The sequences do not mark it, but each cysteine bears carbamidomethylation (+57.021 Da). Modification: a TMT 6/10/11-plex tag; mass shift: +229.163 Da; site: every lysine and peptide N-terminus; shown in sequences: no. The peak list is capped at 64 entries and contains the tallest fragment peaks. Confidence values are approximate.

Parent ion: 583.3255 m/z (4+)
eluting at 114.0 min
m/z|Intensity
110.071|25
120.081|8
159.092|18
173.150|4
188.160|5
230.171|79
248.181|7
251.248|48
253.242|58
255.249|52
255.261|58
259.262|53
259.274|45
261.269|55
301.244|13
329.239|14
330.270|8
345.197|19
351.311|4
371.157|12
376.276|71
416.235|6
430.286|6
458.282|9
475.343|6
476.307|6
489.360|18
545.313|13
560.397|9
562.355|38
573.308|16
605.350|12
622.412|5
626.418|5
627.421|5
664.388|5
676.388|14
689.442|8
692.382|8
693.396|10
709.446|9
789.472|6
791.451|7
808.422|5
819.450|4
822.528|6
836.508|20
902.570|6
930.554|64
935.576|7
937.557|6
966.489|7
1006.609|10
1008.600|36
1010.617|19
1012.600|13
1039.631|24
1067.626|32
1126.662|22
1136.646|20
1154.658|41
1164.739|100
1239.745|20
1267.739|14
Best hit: DIDKHSLPSADMWK (very strong, 99%)
Elemental formula: C96[13C]12H171N22[15N]3O29S
Theoretical neutral mass: 2329.2709 Da
Matched intensity: 38%
Bond coverage: 11 of 13
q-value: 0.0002
Measured neutral mass: 2329.273 Da
Order not shown by the fragments: K4-H5, S9-A10
Fragment ions:
376.276 y1
562.355 y2
693.396 y3
808.422 y4
966.489 y6
345.197 b1
458.282 b2
573.308 b3
1067.626 b5
1154.658 b6
1267.739 b7
819.450 b11^2+
1136.646 b6-18
430.286 a2
545.313 a3
1039.631 a5
1126.662 a6
1239.745 a7
371.157 PSAD internal
110.071 imm(H)
159.092 imm(W)
230.171 cleaved tag

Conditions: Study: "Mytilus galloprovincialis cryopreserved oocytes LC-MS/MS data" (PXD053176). The sample was sourced from Mytilus galloprovincialis. Sample details: material: oocytes; multiplexed conditions: seawater control, DMSO 1.5 M, ethylene glycol 1.5 M, each cryoprotectant with flash freezing or monitored slow freezing; fraction: 6. Digestion protease: trypsin. Instrument | LTQ Orbitrap Elite.